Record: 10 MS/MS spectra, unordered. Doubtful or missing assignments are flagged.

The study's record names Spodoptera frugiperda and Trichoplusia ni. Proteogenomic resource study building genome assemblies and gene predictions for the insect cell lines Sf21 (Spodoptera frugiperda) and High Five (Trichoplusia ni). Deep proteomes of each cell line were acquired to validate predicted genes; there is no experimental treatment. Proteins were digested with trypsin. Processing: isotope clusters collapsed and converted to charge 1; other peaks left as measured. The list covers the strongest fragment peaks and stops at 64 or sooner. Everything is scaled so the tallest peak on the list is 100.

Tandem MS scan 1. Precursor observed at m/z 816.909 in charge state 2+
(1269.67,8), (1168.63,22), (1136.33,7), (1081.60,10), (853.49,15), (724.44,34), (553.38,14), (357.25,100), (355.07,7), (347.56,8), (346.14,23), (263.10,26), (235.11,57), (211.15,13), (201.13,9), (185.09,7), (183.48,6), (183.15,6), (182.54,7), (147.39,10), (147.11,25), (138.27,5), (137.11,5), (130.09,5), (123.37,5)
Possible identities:
#1 DFTTSDLEGNPVPLK	0.99
Ions assigned:
357.25 y3
235.11 a2
724.44 y7
263.10 b2
147.11 y1
346.14 b3-H2O
1168.63 y11
853.49 y8
553.38 y5
211.15 internal PL
1081.60 y10
1269.67 y12
183.15 internal PL-CO
130.09 y1-NH3

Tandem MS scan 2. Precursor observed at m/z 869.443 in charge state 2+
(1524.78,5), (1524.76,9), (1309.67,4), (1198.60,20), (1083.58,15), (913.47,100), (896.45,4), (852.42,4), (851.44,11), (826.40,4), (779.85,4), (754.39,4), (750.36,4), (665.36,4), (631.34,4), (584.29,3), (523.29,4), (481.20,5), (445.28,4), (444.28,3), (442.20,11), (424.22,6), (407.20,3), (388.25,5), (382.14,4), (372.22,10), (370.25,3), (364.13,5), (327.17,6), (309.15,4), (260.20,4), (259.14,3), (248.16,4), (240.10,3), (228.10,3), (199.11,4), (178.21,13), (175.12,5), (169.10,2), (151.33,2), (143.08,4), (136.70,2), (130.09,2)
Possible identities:
#1 AAAPTQN[Deamidated]GLPNANEQLK	0.70
Ions assigned:
913.47 y8
1198.60 y11
1083.58 y10
442.20 internal PTQN[Deamidated]
1524.76 y14
327.17 internal PTQ
143.08 b2
631.34 y5
199.11 internal PT
309.15 internal PTQ-H2O
896.45 y8-NH3
260.20 y2
169.10 internal AP
130.09 y1-NH3

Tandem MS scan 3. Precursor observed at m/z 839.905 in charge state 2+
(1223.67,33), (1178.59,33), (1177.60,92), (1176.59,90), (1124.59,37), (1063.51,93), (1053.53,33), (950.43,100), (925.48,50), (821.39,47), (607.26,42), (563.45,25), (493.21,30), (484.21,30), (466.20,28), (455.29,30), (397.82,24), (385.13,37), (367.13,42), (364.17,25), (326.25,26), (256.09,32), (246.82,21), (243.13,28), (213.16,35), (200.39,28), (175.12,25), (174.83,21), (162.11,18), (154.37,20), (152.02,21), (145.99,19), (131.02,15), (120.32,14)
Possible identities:
#1 EDGTVIIETINEC[Carbamidomethyl]GK isolated at M+1	0.99
Ions assigned:
950.43 y8
1063.51 y9
1176.59 y10
821.39 y7
607.26 y5
385.13 b4-H2O
213.16 internal VI
1053.53 b10-H2O
455.29 internal VIIE
493.21 y4
484.21 b5-H2O
243.13 internal IE
326.25 internal VII
364.17 y3

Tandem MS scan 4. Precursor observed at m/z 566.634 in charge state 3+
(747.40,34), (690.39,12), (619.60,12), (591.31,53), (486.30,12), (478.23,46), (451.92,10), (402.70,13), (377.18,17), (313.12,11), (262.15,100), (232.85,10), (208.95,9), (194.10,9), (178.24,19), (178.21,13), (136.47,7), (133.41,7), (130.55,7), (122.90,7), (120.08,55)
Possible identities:
#1 LNTLFSQFGVITN[Deamidated]SR	0.90
Ions assigned:
262.15 y2
120.08 imm F
591.31 y5
478.23 y4
747.40 y7
377.18 y3
690.39 y6

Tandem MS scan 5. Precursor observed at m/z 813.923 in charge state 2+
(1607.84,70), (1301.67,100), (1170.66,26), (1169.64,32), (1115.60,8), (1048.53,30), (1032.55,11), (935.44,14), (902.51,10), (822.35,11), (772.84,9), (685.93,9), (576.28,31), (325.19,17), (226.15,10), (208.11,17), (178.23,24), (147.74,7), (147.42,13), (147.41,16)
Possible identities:
#1 QPVPGVLLMDYHTR isolated at M+1	0.85
Ions assigned:
1301.67 y11
576.28 y4
1048.53 y8
208.11 b2-H2O
325.19 b3
935.44 y7
822.35 y6
1032.55 b10-H2O

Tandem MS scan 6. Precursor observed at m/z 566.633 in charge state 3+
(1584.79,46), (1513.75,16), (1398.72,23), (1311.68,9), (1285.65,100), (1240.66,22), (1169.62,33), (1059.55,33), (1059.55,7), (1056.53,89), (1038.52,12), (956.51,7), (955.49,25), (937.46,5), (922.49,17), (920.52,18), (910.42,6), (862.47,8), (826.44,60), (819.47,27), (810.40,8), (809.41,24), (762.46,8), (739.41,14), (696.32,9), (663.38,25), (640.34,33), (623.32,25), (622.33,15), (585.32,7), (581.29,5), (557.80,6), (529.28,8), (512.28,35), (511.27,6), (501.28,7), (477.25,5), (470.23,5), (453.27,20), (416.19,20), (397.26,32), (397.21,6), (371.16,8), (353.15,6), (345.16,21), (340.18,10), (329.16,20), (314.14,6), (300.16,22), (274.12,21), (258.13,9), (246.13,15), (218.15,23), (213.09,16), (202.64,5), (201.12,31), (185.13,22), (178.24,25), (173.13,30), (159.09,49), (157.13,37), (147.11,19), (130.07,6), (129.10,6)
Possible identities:
#1 ISWAALTESVQN[Deamidated]HIK	0.98
Ions assigned:
1056.53 y9
826.44 y7
159.09 imm W
1584.79 y14
157.13 internal AL-CO
512.28 y4
1169.62 y10
640.34 y5
397.26 y3
201.12 b2
173.13 a2
623.32 y5-NH3
955.49 y8
809.41 y7-NH3
1240.66 y11
185.13 internal AL
274.12 internal SW
345.16 internal SWA
329.16 internal WAA
416.19 internal SWAA
147.11 y1
246.13 internal SW-CO
739.41 y6
1038.52 y9-H2O
258.13 internal WA
1311.68 y12
529.28 b5
585.32 y10++
511.27 b5-H2O
129.10 y1-H2O
937.46 y8-H2O

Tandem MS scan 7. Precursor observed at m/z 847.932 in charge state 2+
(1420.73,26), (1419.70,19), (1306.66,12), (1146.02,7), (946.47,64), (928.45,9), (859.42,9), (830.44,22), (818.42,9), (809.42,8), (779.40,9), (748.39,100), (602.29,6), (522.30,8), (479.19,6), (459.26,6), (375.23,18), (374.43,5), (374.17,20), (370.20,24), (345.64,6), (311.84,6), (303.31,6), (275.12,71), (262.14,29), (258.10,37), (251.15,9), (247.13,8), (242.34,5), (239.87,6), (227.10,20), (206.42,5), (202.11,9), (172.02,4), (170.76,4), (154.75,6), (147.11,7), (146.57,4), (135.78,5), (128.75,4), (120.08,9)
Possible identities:
#1 HHLESTLQPEFIDK isolated at M+1	0.99
Ions assigned:
748.39 y6
275.12 b2
946.47 b8
262.14 y2
370.20 b3-H2O
374.17 internal PEF
227.10 internal PE
375.23 y3
1306.66 y11
859.42 y7-NH3
818.42 b7
251.15 internal HL
120.08 imm F
928.45 b8-H2O
247.13 a2
522.30 y4
147.11 y1
602.29 internal PEFID

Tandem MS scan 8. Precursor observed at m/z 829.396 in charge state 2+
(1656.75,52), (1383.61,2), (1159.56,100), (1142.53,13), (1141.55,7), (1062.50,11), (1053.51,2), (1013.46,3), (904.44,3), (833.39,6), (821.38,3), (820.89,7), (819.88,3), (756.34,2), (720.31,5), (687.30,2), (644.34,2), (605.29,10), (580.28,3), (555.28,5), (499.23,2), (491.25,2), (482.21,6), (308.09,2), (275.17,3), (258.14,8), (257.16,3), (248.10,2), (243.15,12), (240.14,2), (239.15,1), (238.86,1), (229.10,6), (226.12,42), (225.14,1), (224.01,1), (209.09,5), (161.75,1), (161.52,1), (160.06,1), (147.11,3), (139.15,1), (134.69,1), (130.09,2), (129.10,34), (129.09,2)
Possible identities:
#1 C[Carbamidomethyl]IN[Ammonia-loss]KPGTALDNSEQK	0.75
Ions assigned:
1159.56 y11
226.12 internal N[Ammonia-loss]K
129.10 y1-H2O
1142.53 y11-NH3
1062.50 y10
605.29 y5
258.14 y2-NH3
820.89 precursor-NH3++
1141.55 y11-H2O
482.21 b4-NH3
833.39 y7
555.28 internal PGTALD
720.31 y6
275.17 y2
147.11 y1
904.44 y8
257.16 y2-H2O
580.28 y11++
1053.51 b10
1383.61 b13
499.23 b4
644.34 y12++
491.25 y4
756.34 b14++
130.09 y1-NH3

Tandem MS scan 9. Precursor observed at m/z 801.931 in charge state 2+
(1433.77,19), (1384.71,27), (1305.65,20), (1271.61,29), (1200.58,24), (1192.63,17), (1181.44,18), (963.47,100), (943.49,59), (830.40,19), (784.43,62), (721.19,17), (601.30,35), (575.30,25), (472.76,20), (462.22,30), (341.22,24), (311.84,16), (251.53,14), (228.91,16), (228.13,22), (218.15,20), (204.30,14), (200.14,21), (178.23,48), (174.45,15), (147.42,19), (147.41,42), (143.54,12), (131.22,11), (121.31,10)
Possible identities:
#1 LRDTDTQLQEALAK isolated at M+1	0.90
Ions assigned:
943.49 b8
601.30 b5
1271.61 b11
1384.71 b12
1200.58 b10
200.14 y2-H2O
218.15 y2
830.40 b7

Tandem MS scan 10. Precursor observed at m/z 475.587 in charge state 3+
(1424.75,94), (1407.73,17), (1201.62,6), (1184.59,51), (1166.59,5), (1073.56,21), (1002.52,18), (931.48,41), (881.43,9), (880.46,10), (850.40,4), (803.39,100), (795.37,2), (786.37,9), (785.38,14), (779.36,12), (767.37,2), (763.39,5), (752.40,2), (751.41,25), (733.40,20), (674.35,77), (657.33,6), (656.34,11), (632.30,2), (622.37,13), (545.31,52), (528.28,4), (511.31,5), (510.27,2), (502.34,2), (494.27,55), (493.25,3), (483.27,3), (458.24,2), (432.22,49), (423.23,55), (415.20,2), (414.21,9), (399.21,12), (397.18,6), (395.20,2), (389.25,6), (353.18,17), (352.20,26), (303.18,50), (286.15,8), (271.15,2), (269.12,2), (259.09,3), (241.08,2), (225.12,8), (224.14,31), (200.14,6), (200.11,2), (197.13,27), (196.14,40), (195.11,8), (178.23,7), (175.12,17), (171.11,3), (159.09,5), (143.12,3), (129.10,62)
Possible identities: no reliable match